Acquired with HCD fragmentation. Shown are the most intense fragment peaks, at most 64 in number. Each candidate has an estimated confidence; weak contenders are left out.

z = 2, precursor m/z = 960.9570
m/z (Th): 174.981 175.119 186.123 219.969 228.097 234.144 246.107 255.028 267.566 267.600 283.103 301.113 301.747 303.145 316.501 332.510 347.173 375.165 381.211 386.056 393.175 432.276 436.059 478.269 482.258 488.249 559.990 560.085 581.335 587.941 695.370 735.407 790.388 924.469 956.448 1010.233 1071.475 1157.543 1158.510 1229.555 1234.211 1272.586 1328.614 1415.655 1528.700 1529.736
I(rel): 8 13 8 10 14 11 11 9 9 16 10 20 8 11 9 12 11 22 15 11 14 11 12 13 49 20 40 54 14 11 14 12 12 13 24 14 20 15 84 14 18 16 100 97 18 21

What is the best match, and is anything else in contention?
SGTFLSGLSDC[Carbamidomethyl]TNVTFSK (99%)

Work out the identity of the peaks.
b3-H2O 228.097, y2 234.144, b3 246.107, b4-H2O 375.165, y3 381.211, b4 393.175, y4 482.258, b5-H2O 488.249, y5 581.335, y6 695.370, y8 956.448, y9 1071.475, y10 1158.510, y12 1328.614, y13 1415.655

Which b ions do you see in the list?
b3 and b4.